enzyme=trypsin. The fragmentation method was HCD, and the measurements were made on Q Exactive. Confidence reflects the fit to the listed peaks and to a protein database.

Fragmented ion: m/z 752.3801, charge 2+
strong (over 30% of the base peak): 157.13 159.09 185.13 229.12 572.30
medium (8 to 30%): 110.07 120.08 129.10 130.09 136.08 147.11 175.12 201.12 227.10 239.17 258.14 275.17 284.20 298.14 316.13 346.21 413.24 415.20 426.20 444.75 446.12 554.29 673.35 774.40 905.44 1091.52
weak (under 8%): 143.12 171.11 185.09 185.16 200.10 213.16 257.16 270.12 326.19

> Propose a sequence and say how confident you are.
  ALVEWMTTPEAQK: 99%

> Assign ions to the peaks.
147.11 = y1 +K, 275.17 = y2 +Q, 346.21 = y3 +A, 572.30 = y5 +PE, 673.35 = y6 +T, 774.40 = y7 +T, 905.44 = y8 +M, 1091.52 = y9 +W, 185.13 = b2 +AL, 284.20 = b3 +V, 413.24 = b4 +E, 129.10 = y1-18, 130.09 = y1-17, 257.16 = y2-18, 258.14 = y2-17, 554.29 = y5-18, 157.13 = a2, 185.16 = internal-LV-28, 200.10 = internal-AQ, 201.12 = internal-VE-28, 213.16 = internal-LV, 227.10 = internal-PE, 229.12 = internal-VE, 316.13 = internal-EW, 415.20 = internal-VEW, 426.20 = internal-PEAQ, 159.09 = immonium W

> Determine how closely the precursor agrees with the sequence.
The m/z should be 752.3792 in theory, so the error is +1.2 ppm.

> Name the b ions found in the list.
b2, b3 and b4.

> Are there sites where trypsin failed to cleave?
Missed sites: 0.